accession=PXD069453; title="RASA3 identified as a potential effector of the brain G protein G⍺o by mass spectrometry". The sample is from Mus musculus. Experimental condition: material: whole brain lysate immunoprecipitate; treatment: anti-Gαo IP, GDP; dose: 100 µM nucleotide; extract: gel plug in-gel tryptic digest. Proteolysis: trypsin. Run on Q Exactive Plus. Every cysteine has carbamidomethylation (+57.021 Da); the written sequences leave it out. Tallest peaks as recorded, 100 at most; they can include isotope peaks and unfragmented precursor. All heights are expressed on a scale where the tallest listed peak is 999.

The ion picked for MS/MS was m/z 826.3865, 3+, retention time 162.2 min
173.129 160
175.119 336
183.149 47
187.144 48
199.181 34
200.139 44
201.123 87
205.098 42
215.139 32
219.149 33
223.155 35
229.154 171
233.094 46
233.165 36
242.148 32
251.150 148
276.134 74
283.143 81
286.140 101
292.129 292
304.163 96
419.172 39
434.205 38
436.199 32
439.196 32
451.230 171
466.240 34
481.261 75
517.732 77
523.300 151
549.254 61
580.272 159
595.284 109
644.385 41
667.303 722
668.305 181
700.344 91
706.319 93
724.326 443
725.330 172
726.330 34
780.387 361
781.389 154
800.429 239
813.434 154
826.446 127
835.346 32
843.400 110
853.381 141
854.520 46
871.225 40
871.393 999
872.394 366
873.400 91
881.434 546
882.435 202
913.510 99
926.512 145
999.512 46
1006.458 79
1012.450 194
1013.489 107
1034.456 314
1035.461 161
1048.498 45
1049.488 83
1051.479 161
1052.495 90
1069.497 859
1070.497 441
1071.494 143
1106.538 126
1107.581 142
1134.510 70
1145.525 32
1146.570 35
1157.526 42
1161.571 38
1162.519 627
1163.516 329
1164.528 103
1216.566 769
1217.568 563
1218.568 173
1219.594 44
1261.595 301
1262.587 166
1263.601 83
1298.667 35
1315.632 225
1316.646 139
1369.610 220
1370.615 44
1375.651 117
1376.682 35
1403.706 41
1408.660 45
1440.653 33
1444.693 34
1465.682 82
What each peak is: 175.119 [y1], 304.163 [y2], 451.230 [y3], 580.272 [y4], 667.303 [y5], 780.387 [y6], 881.434 [y7], 1069.497 [y9], 1216.566 [y10], 1315.632 [y11], 1006.458 [y16^2+], 251.150 [b2], 466.240 [b4], 595.284 [b5], 724.326 [b6], 871.393 [b7], 436.199 [b7^2+], 1034.456 [b8], 517.732 [b8^2+], 1162.519 [b9], 1261.595 [b10], 1408.660 [b11], 1465.682 [b12], 434.205 [y3-NH3], 1051.479 [y9-H2O], 706.319 [b6-H2O], 853.381 [b7-H2O], 223.155 [a2], 843.400 [a7], 173.129 [int(LS-CO)], 187.144 [int(TI-CO)], 201.123 [int(LS)], 205.098 [int(FG)], 215.139 [int(TI)], 233.094 [int(MT)], 292.129 [int(YQ)], 439.196 [int(FYQ)], 668.305 [y5 isotope], 725.330 [b6 isotope], 726.330 [b6 2nd isotope], 781.389 [y6 isotope], 872.394 [b7 isotope], 873.400 [b7 2nd isotope], 882.435 [y7 isotope], 1035.461 [b8 isotope], 1070.497 [y9 isotope], 1071.494 [y9 2nd isotope], 1163.516 [b9 isotope], 1164.528 [b9 2nd isotope], 1217.568 [y10 isotope], 1218.568 [y10 2nd isotope], 1316.646 [y11 isotope]
Likeliest peptide: HLSQEEFYQVFGMTISEFER, probability 99%
PTMs: none
Precursor error: +0.3 ppm
Bonds covered: 17 of 19
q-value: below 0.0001
Protein match: Actin-binding LIM protein 3 (Ablim3, Q69ZX8)
Location: 647-666